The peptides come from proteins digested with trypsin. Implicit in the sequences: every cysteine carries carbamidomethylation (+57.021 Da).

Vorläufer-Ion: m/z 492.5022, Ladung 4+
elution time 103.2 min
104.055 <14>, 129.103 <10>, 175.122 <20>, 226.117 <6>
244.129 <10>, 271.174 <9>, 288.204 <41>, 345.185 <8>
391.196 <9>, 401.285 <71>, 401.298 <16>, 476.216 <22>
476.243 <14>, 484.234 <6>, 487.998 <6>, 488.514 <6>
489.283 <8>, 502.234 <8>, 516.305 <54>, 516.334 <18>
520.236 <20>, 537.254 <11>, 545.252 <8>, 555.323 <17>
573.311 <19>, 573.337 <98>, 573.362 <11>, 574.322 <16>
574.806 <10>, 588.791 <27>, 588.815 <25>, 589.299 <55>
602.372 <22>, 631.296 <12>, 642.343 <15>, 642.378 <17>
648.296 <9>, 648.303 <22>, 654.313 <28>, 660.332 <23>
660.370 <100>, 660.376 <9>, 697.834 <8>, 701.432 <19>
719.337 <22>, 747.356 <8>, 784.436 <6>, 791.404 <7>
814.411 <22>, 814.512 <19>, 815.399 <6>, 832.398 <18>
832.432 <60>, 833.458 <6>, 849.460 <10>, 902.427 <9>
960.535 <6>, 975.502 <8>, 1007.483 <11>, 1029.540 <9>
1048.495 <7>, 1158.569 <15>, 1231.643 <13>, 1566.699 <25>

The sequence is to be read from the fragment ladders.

Charge 4+ and m/z 492.5022 put the neutral mass of the precursor at 1965.980 Da.

Series: y; read from: C-terminus; start: water plus a proton (19.018):
y1 175.122: +156.104 = R
y2 288.204: +113.082 = L/I
y3 401.285: +113.081 = L/I
y4 516.305: +115.020 = D
y5 573.337: +57.032 = G
y6 660.370: +87.033 = S
y7 791.404: +131.034 = M
y9 1007.483: +216.079 = a mass that would fit D + T, or E + S
End of the y ladder to MH+: 959.50 = a gap, not read here

Stepping through the b ions from the N-terminus, beginning from a proton (1.007):
b2 244.129: +243.122 = a mass that would fit D + K, or R + S
b3 391.196: +147.067 = F
b4 520.236: +129.040 = E
b5 648.296: +128.060 = Q
b6 719.337: +71.041 = A
b7 832.432: +113.095 = L/I

From b 832.432, y 1007.483 and the neutral mass: 128.08 = K

The steps fix {243.122}FEQALK{216.079}MSGDLLR, where a mass stands for residues that they leave open. Read L as L or I.

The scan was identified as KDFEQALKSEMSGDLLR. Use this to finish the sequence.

- KD: calculated 243.122, observed 243.122
- SE: calculated 216.075, observed 216.079
Whole peptide: calculated 1965.983 Da, measured 1965.980.

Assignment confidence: secure
Ion assignments: immonium M = 104.06 | y1 = 175.12 | b2-H2O = 226.12 | b2 = 244.13 | y2-NH3 = 271.17 | y2 = 288.20 | b3 = 391.20 | y3 = 401.29 | int. FEQA = 476.22 | precursor-H2O^4 = 488.00 | b4-H2O = 502.23 | y4 = 516.31 | b4 = 520.24 | y5-H2O = 555.32 | y5 = 573.34 | b10^2 = 588.79 | b5 = 648.30 | b11^2 = 654.31 | y6 = 660.37 | b12^2 = 697.83 | b6 = 719.34 | y7 = 791.40 | b7-H2O = 814.41 | b7-NH3 = 815.40 | b7 = 832.43 | y8-H2O = 902.43 | y9 = 1007.48 | b9-H2O = 1029.54 | b10-H2O = 1158.57 | y11-NH3 = 1231.64 | b14 = 1566.70